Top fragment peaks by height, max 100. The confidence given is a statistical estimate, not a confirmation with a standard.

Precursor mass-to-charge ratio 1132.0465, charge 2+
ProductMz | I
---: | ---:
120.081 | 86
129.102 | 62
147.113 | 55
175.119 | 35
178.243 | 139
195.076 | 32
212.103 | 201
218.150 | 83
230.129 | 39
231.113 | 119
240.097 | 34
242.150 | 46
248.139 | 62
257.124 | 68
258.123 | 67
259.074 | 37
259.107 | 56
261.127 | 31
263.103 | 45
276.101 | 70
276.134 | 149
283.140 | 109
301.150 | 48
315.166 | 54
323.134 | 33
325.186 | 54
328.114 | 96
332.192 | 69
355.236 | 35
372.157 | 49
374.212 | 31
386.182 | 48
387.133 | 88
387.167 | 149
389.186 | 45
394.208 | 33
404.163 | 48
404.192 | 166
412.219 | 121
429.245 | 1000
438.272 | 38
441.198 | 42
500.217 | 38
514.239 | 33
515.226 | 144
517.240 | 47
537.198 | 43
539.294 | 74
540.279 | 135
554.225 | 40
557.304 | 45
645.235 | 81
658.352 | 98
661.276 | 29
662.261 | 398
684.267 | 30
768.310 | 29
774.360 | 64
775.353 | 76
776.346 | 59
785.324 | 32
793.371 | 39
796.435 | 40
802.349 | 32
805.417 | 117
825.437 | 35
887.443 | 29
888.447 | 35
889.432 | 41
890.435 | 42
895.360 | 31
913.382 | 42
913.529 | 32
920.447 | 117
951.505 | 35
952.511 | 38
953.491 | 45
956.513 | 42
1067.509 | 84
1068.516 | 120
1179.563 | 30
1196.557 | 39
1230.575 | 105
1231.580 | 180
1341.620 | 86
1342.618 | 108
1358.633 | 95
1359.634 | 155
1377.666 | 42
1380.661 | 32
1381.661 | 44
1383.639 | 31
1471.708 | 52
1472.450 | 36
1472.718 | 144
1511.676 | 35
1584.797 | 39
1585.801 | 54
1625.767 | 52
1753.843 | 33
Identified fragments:
m/z 147.113: y1
m/z 218.150: y2
m/z 332.192: y3
m/z 429.245: y4
m/z 557.304: y5
m/z 658.352: y6
m/z 805.417: y7
m/z 920.447: y8
m/z 1067.509: y9
m/z 1230.575: y10
m/z 1358.633: y11
m/z 1471.708: y12
m/z 1584.797: y13
m/z 276.134: b2
m/z 404.192: b3
m/z 129.102: y1-H2O
m/z 315.166: y3-NH3
m/z 412.219: y4-NH3
m/z 540.279: y5-NH3
m/z 1341.620: y11-NH3
m/z 258.123: b2-H2O
m/z 259.107: b2-NH3
m/z 386.182: b3-H2O
m/z 387.167: b3-NH3
m/z 514.239: b4-H2O
m/z 515.226: b4-NH3
m/z 661.276: b5-H2O
m/z 662.261: b5-NH3
m/z 774.360: b6-H2O
m/z 775.353: b6-NH3
m/z 887.443: b7-H2O
m/z 1179.563: b9-NH3
m/z 248.139: a2
m/z 212.103: internal PN
m/z 242.150: internal IQ
m/z 257.124: internal QQ
m/z 261.127: internal M[+15.9949]L
m/z 263.103: internal FD
m/z 276.101: internal QM[+15.9949]
m/z 283.140: internal PNA
m/z 355.236: internal LIQ
m/z 374.212: internal M[+15.9949]LI
m/z 389.186: internal QM[+15.9949]L
m/z 517.240: internal QQM[+15.9949]L
m/z 554.225: internal QYFD
m/z 120.081: F immonium
m/z 1342.618: y11-NH3 iso1
m/z 1359.634: y11 iso1
m/z 1585.801: y13 iso1
Shortlist:
  QFQQM[+15.9949]LIQYFDFTQPNAK - 99%
PTMs: oxidation on M5; Monoisotopic mass: 2262.0779 Da; Explained intensity: 66%; Cleavages seen: 15 of 17; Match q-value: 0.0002; Residues whose order the peaks leave open: Q1-F2, Q4-M5

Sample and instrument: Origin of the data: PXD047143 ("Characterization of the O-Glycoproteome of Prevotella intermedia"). Species: Prevotella intermedia ATCC 25611 = DSM 20706. Recorded for this sample: strain: ATCC 25611. The protease here was trypsin. Peptides were fragmented with HCD and the spectra were recorded on Orbitrap Fusion Lumos.